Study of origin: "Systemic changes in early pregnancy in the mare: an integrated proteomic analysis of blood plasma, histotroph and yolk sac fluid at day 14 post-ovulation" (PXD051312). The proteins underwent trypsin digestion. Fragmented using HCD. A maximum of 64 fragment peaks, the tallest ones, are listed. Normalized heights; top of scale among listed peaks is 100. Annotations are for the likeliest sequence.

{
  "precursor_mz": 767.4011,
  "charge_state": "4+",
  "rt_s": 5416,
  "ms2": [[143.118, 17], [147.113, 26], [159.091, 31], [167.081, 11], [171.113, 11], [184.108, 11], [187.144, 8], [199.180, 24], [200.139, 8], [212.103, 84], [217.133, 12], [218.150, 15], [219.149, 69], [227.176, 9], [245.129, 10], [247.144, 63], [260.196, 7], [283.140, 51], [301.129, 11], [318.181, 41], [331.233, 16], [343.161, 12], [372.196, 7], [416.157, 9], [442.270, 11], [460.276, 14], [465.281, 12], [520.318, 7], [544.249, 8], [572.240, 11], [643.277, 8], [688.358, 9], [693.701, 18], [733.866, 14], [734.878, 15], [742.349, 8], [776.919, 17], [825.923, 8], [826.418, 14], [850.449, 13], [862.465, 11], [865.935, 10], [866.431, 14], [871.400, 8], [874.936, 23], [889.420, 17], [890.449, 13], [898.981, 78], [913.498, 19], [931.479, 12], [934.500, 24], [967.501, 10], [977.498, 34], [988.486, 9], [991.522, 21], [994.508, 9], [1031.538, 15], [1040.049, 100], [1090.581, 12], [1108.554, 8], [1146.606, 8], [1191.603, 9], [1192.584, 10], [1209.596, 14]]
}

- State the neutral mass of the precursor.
  3065.575 Da, calculated as (m/z − 1.00728) × 4.

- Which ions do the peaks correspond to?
  y1 +K (147.11), y2 +A (218.15), y3 +I (331.23), y4 +E (460.28), y14^2+ (776.92), y15^2+ +F (850.45), y16^2+ +P (898.98), y17^2+ +A (934.50), y18^2+ +N (991.52), y19^2+ +P (1040.05), y19^3+ (693.70), y22^2+ +GGV (1146.61), b2 +FV (247.14), b3 +A (318.18), b9 (889.42), b10 +V (988.49), y2-18 (200.14), y4-18 (442.27), y19-17^2+ (1031.54), a2 (219.15), internal VA-28 (143.12), internal VA (171.11), internal PN-28 (184.11), internal PN (212.10), internal PF-28 (217.13), internal PF (245.13), internal PNA (283.14), internal WGG (301.13), internal AVGD (343.16), internal GDWG (416.16), immonium W (159.09)

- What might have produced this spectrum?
  FVAVGDWGGVPNAPFYTARETATAKEIAK, 99%

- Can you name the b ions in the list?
  b2, b3, b9 and b10.

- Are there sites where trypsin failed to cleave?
  Yes, 2: after R19 and K25.

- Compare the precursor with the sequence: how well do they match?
  m/z calculated: 767.3975. Resulting error: +4.6 ppm.

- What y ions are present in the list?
  y1, y2, y3, y4, y14, y15, y16, y17, y18, y19 and y22.